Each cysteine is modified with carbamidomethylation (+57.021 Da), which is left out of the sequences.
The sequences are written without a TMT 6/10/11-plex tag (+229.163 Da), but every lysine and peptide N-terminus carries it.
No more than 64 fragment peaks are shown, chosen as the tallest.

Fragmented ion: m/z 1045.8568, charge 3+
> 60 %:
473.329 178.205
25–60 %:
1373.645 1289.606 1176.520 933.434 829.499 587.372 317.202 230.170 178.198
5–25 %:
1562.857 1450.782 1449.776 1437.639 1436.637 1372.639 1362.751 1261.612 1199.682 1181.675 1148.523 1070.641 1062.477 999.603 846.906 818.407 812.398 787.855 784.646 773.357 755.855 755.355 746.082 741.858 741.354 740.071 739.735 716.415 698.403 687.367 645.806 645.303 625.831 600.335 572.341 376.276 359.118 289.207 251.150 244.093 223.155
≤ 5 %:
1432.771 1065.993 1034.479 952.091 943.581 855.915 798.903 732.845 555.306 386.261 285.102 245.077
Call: SPWSMDENLM(ox)HISYEAGILENPK (0.99)
Mods: oxidation on M10; Precursor error: +0.9 ppm; Share of listed intensity explained: 71%; Backbone bonds with an ion: 20 of 22; Species: Mus musculus
Assignments:
| m/z | ion |
|---|---|
| 376.276 | y1 |
| 473.329 | y2 |
| 587.372 | y3 |
| 716.415 | y4 |
| 829.499 | y5 |
| 999.603 | y7 |
| 1070.641 | y8 |
| 1199.682 | y9 |
| 1362.751 | y10 |
| 1449.776 | y11 |
| 1562.857 | y12 |
| 317.202 | b1 |
| 600.335 | b3 |
| 687.367 | b4 |
| 818.407 | b5 |
| 933.434 | b6 |
| 1062.477 | b7 |
| 1176.520 | b8 |
| 1289.606 | b9 |
| 1436.637 | b10 |
| 698.403 | y4-18 |
| 1181.675 | y9-18 |
| 1372.639 | b10-64 |
| 289.207 | a1 |
| 386.261 | a2 |
| 572.341 | a3 |
| 1034.479 | a7 |
| 1148.523 | a8 |
| 1261.612 | a9 |
| 223.155 | int(HI-28) |
| 244.093 | int(EN) |
| 245.077 | int(DE) |
| 251.150 | int(HI) |
| 285.102 | int(M(ox)H) |
| 359.118 | int(DEN) |
| 230.170 | intact tag |
| 1373.645 | b10-64+i |
| 1437.639 | b10+i |
| 1450.782 | y11+i |

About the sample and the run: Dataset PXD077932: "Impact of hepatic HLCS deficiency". The sample was taken from Mus musculus. Sample details: run type: fraction series; material: liver; genotype: Hlcs floxed; time: 24 h fasted; tmt mix: eGFP-injected control and iCre-injected Hlcs liver knockout; fraction: 4. Protease for the digest: trypsin. Instrument and fragmentation method: Orbitrap Fusion Lumos, HCD.